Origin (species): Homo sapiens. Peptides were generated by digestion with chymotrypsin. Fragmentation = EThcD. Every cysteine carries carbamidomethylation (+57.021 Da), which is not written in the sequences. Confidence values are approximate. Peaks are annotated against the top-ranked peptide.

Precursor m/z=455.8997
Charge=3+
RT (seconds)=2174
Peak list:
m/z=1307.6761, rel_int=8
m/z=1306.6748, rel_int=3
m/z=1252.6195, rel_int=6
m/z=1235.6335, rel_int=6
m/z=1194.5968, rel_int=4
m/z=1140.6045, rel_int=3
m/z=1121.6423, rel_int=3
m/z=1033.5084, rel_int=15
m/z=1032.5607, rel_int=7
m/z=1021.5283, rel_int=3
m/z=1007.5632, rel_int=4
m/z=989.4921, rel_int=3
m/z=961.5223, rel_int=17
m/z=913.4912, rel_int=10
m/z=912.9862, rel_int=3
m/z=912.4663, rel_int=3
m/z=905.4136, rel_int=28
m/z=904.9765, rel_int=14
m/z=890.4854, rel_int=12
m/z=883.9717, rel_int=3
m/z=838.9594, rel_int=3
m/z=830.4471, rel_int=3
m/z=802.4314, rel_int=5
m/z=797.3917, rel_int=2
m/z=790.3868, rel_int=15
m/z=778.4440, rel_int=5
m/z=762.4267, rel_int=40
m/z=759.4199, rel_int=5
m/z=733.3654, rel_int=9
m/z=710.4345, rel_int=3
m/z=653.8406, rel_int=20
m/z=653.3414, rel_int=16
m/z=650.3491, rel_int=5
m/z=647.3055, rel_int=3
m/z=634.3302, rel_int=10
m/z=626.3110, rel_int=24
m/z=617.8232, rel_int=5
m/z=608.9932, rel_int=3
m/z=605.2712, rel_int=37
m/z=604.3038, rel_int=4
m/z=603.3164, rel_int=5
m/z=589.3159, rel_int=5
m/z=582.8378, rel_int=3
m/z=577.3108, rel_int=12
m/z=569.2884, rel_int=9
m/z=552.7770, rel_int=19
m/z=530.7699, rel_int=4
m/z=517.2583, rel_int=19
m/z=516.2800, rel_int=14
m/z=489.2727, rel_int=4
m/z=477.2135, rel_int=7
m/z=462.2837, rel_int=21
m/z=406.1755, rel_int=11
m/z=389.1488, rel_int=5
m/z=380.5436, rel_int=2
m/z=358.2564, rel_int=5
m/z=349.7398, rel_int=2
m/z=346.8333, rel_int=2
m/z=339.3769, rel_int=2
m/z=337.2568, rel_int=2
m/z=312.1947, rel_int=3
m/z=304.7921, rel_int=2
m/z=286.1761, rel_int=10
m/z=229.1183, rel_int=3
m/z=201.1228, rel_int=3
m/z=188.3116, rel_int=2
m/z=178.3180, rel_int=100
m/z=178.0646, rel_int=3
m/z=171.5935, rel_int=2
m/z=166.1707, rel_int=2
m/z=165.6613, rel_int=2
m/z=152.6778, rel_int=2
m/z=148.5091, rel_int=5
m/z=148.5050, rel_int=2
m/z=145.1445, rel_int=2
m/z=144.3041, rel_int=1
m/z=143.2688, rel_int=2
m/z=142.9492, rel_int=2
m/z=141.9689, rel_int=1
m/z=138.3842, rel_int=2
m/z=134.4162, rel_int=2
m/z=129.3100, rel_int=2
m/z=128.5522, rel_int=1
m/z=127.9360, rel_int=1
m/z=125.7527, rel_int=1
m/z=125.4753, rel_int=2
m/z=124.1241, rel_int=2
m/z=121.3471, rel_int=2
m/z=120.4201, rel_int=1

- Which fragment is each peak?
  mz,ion
201.1228,a2
229.1183,b2
389.1488,b3
406.1755,c3
462.2837,z4
477.2135,c4
489.2727,y9^2
517.2583,c9^2
552.7770,c10^2
569.2884,y10^2
577.3108,z5
605.2712,c5
617.8232,z11^2
626.3110,c11^2
634.3302,z6
650.3491,y6
733.3654,c6
762.4267,z7
778.4440,y7
790.3868,c7
890.4854,z8
905.4136,c8
961.5223,z9
1033.5084,c9

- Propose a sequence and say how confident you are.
  DLCAQKGDKAFL [0.99]

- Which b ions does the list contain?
  b2 and b3.

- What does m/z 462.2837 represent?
  The ion observed at m/z 462.2837 is z4. It represents the last 4 residues (KAFL), charge 1+.

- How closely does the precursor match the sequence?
  Compared with the calculated m/z (455.8992), the error amounts to +1.0 ppm.